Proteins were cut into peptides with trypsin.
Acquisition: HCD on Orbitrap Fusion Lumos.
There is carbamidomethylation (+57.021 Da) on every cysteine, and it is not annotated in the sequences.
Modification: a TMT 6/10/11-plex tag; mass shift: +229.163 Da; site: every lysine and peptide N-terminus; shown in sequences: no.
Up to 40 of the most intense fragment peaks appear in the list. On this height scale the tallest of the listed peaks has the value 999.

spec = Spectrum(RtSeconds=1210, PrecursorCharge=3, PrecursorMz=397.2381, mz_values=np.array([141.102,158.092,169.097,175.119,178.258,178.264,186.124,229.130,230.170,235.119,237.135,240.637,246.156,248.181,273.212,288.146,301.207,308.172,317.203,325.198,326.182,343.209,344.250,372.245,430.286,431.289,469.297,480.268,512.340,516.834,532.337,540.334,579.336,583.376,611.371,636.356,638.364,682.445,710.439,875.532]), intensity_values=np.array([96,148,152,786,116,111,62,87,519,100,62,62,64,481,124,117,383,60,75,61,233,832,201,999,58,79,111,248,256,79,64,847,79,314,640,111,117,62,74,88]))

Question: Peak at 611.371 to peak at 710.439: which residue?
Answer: The gap comes to 99.068. The residue that fits is valine (V), residue mass 99.068.

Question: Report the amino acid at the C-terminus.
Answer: R (arginine).

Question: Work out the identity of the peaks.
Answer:
m/z 175.12: y1
m/z 246.16: y2
m/z 343.21: y3
m/z 480.27: y4
m/z 240.64: y4++
m/z 579.34: y5
m/z 301.21: b1
m/z 372.25: b2
m/z 469.30: b3
m/z 540.33: b4
m/z 611.37: b5
m/z 710.44: b6
m/z 158.09: y1-NH3
m/z 229.13: y2-NH3
m/z 325.20: y3-H2O
m/z 326.18: y3-NH3
m/z 273.21: a1
m/z 344.25: a2
m/z 512.34: a4
m/z 583.38: a5
m/z 682.45: a6
m/z 141.10: int AP-CO
m/z 169.10: int AP
m/z 235.12: int HP
m/z 237.14: int VH
m/z 308.17: int AVH
m/z 230.17: whole tag

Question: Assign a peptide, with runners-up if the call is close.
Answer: AAPAAVHPAR [secure]

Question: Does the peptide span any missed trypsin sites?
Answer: No site was missed.

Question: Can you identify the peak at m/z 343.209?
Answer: m/z 343.209 is identified as y3, representing the last 3 residues (PAR), charge 1+.

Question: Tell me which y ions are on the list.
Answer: y1, y2, y3, y4 and y5.

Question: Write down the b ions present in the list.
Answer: b1, b2, b3, b4, b5 and b6.